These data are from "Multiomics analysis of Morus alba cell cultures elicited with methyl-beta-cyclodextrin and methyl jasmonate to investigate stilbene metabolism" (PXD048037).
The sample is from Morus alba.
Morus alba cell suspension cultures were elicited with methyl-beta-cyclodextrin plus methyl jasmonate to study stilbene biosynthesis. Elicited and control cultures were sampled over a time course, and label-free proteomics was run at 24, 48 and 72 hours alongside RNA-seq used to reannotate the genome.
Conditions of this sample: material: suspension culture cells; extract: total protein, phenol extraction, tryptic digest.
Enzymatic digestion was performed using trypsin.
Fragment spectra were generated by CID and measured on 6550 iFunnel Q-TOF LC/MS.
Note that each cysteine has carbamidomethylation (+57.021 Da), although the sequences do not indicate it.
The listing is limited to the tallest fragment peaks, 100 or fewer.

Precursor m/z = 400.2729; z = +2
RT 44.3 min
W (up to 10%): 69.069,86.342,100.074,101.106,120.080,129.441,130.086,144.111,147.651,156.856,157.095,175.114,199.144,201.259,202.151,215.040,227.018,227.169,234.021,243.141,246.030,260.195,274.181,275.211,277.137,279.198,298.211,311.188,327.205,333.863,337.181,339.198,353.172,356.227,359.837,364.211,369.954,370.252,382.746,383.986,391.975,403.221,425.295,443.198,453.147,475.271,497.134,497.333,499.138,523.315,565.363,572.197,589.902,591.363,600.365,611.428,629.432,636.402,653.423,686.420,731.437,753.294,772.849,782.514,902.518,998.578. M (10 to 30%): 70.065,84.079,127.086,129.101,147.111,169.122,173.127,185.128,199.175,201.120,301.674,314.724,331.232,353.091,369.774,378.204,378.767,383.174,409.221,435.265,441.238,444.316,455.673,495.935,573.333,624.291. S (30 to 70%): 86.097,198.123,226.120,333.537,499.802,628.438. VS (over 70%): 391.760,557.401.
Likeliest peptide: K(+43.01)ALLALK
Estimated confidence: 90%
Mods: carbamylation on K1
Calculated mass: 798.5327 Da
Error: -1.8 ppm
Source protein: Hyaluronan/mRNA-binding protein domain-containing protein (L484_024026, W9RPW5)
Residues: 276-282
Precursor neutral mass: 798.531 Da
Residues the ladder does not order: none
Labelled peaks: {"y1 +K": 147.111, "y2 +L": 260.195, "y3 +A": 331.232, "y4 +L": 444.316, "y5 +L": 557.401, "y5++": 279.198, "y6 +A": 628.438, "y6++": 314.724, "b2 +K(+43.01)A": 243.141, "b3 +L": 356.227, "b6 +LAL": 653.423, "y1-H2O": 129.101, "y1-NH3": 130.086, "b2-NH3": 226.120, "b3-NH3": 339.198, "b5-NH3": 523.315, "b6-NH3": 636.402, "a1": 144.111, "prec-NH3++": 391.760, "internal-ALL": 298.211, "immonium K-NH3": 84.079, "immonium L/I": 86.097, "immonium K": 101.106}